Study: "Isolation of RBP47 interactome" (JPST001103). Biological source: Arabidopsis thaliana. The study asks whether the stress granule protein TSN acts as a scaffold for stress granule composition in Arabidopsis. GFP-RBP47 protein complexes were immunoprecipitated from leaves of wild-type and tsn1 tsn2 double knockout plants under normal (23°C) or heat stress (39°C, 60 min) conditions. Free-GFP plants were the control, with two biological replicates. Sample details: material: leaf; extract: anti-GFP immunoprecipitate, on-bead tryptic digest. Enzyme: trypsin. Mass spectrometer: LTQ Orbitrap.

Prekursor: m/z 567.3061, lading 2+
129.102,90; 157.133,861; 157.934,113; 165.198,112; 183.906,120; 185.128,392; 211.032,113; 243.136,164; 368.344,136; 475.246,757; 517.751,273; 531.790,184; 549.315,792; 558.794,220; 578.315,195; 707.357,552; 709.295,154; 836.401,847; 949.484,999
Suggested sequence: ALLEEESSKK
Probability: 0.99
Chemical formula: C48H84N12O19; Precursor mass error: +0.1 ppm; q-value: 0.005; Neutral mass: 1132.598 Da
Peaks accounted for: y_1-H2O+ at 129.102, a_2+ at 157.133, b_2+ at 185.128, internal LE at 243.136, y_8++ at 475.246, y_9++ at 531.790, parent-NH3++ at 558.794, y_5+ at 578.315, y_6+ at 707.357, y_7+ at 836.401, y_8+ at 949.484